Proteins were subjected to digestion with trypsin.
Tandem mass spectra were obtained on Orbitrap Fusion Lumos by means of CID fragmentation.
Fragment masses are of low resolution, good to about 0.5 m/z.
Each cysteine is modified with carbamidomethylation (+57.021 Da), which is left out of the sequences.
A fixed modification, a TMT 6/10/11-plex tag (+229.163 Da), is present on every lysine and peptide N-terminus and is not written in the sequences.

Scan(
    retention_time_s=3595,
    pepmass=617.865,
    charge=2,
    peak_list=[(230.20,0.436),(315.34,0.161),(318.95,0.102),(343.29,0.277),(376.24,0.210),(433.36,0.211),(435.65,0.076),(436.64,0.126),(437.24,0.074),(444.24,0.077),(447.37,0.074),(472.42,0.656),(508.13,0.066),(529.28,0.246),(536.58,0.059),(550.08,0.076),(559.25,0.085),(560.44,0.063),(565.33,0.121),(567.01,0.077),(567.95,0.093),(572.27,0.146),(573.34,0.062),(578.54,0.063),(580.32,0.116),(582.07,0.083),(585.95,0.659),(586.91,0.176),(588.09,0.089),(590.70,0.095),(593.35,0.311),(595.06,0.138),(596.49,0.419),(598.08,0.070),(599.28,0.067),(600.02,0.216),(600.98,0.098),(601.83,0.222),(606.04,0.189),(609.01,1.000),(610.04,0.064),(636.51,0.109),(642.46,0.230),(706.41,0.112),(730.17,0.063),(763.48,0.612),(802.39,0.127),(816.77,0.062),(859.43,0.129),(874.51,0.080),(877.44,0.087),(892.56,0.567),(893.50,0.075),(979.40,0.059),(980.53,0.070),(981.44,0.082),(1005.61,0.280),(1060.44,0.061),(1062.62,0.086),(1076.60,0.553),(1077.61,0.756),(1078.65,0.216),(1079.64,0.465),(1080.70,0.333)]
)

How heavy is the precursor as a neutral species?
Using (m/z − 1.00728) × 2, the mass is 1233.715 Da.

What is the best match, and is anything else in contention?
LEGLCGK [99%]

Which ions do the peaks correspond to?
ion	m/z
a1	315.34
b1	343.29
y1	376.24
y2	433.36
a2	444.24
b2	472.42
b3	529.28
y3	593.35
prec-H2O 2+	609.01
b4	642.46
y4	706.41
y5	763.48
b5	802.39
b6	859.43
y6-H2O	874.51
y6	892.56
y6 isotope	893.50

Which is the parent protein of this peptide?
RCC1 and BTB domain-containing protein 1 (RCBTB1, Q8NDN9), residues 68 to 74.